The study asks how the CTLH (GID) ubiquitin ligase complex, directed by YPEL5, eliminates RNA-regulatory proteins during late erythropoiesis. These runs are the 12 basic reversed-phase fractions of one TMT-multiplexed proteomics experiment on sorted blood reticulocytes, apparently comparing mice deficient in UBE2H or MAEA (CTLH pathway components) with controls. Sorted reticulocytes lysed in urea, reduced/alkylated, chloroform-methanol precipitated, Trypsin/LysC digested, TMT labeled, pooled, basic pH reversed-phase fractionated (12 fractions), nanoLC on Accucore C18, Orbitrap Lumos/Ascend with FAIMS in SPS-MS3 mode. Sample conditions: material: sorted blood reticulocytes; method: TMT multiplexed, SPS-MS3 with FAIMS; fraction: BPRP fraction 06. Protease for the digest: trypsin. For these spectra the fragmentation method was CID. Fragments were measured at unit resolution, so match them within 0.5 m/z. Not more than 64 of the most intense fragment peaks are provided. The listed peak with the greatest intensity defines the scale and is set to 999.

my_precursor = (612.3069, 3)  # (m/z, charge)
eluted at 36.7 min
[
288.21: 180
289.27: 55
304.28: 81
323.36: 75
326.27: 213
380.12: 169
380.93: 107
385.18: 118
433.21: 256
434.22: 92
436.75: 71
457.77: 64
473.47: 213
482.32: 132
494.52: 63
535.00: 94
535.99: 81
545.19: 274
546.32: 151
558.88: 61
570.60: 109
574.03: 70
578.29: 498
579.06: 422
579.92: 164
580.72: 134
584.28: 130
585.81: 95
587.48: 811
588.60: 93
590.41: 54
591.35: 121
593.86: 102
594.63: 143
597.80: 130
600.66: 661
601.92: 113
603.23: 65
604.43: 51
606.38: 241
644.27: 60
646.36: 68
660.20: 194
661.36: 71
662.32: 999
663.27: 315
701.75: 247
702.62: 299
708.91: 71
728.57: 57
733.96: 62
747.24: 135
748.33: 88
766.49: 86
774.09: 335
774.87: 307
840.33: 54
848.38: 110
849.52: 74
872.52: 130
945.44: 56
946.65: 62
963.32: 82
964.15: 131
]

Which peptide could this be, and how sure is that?
(+229.16)-METAPIDTSNIEER
ID confidence: near certain, 99%
Competing matches: none found

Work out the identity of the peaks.
y2 304.28, y3 433.21, y3 iso1 434.22, y8 2+ 482.32, y4 546.32, y10-H2O 2+ 578.29, y10 2+ 587.48, b3 591.35, precursor-H2O 3+ 606.38, b4-H2O 644.27, y5 660.20, y5 iso1 661.36, b4 662.32, b4 iso1 663.27, b11 2+ 701.75, y6 747.24, b12 2+ 766.49, y7 848.38, y7 iso1 849.52, b6 872.52, y8-H2O 945.44, y8 963.32

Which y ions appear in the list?
y2, y3, y4, y5, y6, y7, y8 and y10.